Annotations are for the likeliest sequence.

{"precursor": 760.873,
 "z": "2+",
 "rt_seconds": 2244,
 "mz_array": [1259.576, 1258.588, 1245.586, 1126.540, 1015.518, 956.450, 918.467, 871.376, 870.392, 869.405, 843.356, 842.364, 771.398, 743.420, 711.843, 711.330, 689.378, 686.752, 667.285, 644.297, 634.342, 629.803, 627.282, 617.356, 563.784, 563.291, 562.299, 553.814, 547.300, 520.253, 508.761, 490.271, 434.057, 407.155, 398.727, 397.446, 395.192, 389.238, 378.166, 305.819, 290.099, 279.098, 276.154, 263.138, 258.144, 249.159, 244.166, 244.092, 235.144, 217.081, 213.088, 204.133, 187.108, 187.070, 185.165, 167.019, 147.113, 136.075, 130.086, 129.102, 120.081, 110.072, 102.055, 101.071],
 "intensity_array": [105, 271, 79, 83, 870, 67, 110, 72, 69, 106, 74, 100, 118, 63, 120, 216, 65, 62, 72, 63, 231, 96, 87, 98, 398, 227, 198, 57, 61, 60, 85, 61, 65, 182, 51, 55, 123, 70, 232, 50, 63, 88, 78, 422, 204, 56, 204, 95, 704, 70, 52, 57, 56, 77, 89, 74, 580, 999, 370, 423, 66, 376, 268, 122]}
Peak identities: imm(Y) (136.075); y9 (1015.518); a2 (235.144); y1 (147.113); y1-H2O (129.102); b2 (263.138); y10-NH3(2+) (563.784); imm(H) (110.072); y1-NH3 (130.086); y11 (1258.588); imm(E) (102.055); b3 (378.166); y6 (634.342); y10-H2O(2+) (563.291); y12(2+) (711.330); y2-H2O (258.144); internal YDQ (407.155); imm(Q) (101.071); y7 (771.398); y8 (918.467); y11(2+) (629.803); internal DQ (244.092); internal YD (279.098); internal PFHSSA (627.282); y10-NH3 (1126.540); b11 (1245.586); y2 (276.154); y3 (389.238); imm(F) (120.081); y5 (547.300)
Best candidate: VYDQPFHSSALEK (confidence 0.99)
Modified residues: none
Elemental formula: C69H101N17O22
Matched intensity: 75%
Protein's organism: Homo sapiens
Precursor neutral mass: 1519.731 Da
Order not shown by the fragments: S9-A10

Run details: organism=Homo sapiens. Experimental condition: method: Q Exactive, LC-MS/MS. The enzyme used for digestion was trypsin. The experiment used HCD for fragmentation.